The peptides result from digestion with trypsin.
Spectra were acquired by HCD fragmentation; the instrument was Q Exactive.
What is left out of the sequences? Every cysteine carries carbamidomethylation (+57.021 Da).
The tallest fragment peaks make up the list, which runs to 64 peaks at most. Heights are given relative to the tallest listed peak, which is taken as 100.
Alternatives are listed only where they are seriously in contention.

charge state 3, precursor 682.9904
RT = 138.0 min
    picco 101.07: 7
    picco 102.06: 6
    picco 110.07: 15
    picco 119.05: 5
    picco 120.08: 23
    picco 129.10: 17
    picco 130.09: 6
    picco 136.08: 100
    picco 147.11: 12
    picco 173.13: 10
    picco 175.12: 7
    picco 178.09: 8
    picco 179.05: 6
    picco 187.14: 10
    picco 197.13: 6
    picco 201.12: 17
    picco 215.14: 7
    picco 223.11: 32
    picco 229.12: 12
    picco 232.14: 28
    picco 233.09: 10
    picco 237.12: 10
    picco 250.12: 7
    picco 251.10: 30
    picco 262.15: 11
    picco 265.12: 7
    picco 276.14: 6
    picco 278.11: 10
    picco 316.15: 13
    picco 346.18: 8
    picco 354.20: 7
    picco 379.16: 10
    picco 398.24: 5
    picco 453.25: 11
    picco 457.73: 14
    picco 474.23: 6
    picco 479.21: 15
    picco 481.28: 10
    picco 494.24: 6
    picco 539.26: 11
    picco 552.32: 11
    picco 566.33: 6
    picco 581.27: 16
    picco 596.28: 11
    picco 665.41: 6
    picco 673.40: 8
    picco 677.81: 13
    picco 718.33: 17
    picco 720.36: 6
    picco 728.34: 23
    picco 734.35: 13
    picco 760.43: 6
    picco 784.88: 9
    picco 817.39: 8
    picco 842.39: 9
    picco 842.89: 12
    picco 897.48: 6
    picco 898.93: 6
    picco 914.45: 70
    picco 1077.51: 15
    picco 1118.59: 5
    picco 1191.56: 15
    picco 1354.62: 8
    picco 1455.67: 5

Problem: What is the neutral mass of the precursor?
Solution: In daltons, 2045.949, from (m/z − 1.00728) × 3.

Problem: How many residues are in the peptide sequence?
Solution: It has 17 residues.

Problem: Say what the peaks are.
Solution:
110.07 → imm H
120.08 → imm F
136.08 → imm Y
173.13 → internal SL-CO
175.12 → y1
187.14 → internal IT-CO
197.13 → internal PV
201.12 → internal SL
215.14 → internal IT
223.11 → a2
229.12 → internal LD
232.14 → y2
233.09 → b2-H2O
237.12 → internal TY-CO
250.12 → internal YN-CO
251.10 → b2
265.12 → internal TY
278.11 → internal YN
316.15 → internal SLD
346.18 → b3-H2O
379.16 → internal TYN
457.73 → y8(2+)
474.23 → internal NYPV
479.21 → b4
494.24 → y4
539.26 → y9(2+)
581.27 → y5
596.28 → y10(2+)
677.81 → y11(2+)
718.33 → y6
728.34 → y12(2+)
784.88 → y13(2+)
817.39 → y7
842.39 → y14(2+)
842.89 → y14(2+)+i
898.93 → y15(2+)
914.45 → y8
1077.51 → y9
1191.56 → y10
1354.62 → y11
1455.67 → y12

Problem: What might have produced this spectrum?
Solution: YSLDITYNYPVHSFDGR
Confidence in the match: near certain

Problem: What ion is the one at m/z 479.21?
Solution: Ion b4 is the peak at m/z 479.21: the first 4 residues (YSLD), charge 1+.

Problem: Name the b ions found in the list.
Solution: b2 and b4.

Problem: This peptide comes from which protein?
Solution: Cell cycle control protein (TMEM30A, F1NX30, Gallus gallus), residues 302 to 318.